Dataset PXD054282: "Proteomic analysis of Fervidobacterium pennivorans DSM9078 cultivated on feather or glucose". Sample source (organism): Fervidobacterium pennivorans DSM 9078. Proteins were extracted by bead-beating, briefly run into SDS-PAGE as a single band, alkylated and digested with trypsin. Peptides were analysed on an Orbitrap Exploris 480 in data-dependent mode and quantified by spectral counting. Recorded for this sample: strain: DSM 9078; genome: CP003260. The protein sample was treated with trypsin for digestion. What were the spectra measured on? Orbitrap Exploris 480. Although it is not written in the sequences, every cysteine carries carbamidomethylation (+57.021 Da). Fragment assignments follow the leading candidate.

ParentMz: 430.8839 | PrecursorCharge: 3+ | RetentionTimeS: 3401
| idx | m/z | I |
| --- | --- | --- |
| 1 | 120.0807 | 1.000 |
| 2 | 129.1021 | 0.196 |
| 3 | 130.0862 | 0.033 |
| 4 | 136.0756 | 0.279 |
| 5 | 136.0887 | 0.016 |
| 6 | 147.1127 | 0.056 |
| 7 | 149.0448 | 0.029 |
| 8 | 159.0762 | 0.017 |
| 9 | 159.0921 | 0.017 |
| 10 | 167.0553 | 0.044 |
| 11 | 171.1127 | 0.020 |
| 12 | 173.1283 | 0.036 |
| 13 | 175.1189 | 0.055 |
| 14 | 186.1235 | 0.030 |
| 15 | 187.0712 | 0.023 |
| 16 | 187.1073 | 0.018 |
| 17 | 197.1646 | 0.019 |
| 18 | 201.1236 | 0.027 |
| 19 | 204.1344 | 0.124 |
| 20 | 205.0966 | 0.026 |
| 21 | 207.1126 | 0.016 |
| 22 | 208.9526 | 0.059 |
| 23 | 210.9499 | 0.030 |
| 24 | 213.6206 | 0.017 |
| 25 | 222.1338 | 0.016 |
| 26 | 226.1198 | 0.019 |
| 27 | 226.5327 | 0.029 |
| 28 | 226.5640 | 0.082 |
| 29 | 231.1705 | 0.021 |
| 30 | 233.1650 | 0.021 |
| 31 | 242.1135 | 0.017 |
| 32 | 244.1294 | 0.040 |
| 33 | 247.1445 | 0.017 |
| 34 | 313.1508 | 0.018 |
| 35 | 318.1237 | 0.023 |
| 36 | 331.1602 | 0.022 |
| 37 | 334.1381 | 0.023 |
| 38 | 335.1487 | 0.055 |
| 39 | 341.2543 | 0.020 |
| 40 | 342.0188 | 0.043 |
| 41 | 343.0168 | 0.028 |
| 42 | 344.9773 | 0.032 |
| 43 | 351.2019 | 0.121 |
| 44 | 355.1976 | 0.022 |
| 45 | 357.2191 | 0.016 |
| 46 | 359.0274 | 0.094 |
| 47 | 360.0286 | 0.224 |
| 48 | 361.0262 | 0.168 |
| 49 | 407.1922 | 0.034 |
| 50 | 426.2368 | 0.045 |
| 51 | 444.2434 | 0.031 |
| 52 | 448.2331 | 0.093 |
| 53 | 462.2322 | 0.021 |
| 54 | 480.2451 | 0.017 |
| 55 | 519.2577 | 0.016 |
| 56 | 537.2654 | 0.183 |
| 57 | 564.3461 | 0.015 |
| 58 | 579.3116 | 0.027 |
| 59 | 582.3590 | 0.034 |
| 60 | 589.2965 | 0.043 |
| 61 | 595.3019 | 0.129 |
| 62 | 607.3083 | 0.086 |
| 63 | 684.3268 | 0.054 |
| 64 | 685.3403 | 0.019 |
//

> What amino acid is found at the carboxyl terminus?
Lysine (K)

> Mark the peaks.
147.1127 = y1; 204.1344 = y2; 351.2019 = y3; 480.2451 = y4; 537.2654 = y5; 244.1294 = b2; 444.2434 = b4; 607.3083 = b5; 129.1021 = y1-H2O; 130.0862 = y1-NH3; 186.1235 = y2-H2O; 187.1073 = y2-NH3; 462.2322 = y4-H2O; 519.2577 = y5-H2O; 226.1198 = b2-H2O; 426.2368 = b4-H2O; 213.6206 = b4-H2O^2; 589.2965 = b5-H2O; 579.3116 = a5; 159.0762 = internal GE-CO; 173.1283 = internal LS-CO; 187.0712 = internal GE; 201.1236 = internal LS; 205.0966 = internal FG; 334.1381 = internal FGE; 120.0807 = imm. F; 136.0756 = imm. Y

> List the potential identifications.
KDLSYFGEFGK
Chance of being right: 0.99
Probably mixed in: KVIPGSLFICR, charge 3, m/z 430.58; its peaks: 175.1189 = y1; 335.1487 = y2; 341.2543 = b3; 448.2331 = y3; 582.3590 = b6; 595.3019 = y4